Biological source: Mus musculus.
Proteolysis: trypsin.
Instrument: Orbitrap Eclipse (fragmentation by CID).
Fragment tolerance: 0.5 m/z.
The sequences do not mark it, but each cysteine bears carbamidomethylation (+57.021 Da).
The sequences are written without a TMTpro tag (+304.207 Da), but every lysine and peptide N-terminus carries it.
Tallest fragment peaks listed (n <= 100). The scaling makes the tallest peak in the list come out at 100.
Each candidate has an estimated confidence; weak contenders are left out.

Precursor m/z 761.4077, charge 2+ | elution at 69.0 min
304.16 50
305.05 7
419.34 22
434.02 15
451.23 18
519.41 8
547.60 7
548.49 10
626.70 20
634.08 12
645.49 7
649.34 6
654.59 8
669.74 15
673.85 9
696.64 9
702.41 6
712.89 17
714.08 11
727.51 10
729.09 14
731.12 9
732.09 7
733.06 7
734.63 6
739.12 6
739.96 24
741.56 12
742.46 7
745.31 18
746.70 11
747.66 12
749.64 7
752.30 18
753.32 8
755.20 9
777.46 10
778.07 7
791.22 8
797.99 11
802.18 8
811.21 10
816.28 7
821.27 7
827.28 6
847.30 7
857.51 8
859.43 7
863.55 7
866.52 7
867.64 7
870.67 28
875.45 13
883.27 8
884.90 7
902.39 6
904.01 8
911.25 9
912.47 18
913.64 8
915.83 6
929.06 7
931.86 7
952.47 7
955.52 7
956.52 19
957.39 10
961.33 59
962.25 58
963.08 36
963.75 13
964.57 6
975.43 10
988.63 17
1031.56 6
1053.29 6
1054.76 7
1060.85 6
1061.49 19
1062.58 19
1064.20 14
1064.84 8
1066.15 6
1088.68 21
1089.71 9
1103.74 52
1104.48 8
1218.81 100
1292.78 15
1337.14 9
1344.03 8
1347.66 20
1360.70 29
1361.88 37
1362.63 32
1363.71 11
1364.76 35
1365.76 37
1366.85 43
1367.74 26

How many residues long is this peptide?
Its length is 10 residues.

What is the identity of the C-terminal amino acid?
Arginine (R)

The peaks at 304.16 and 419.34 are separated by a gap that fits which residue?
Between the peaks lies a gap of 115.18, matching aspartate (D), for which the residue mass is 115.03.

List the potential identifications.
1. ELSIQIDDER [0.99]

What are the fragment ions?
- b8, 1218.81
- b7, 1103.74
- y2, 304.16
- y3, 419.34
- y9, 1088.68
- b9, 1347.66
- b6, 988.63
- b5, 875.45
- b4, 747.66
- y8, 975.43
- y9 13C, 1089.71
- b5-H2O, 857.51
- a2, 519.41
- b2, 547.60

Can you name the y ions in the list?
y2, y3, y8 and y9.

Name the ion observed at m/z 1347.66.
m/z 1347.66, ion b9, the first 9 residues (ELSIQIDDE), charge 1+.

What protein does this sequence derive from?
Cingulin (Cgn, P59242), residues 1072 to 1081.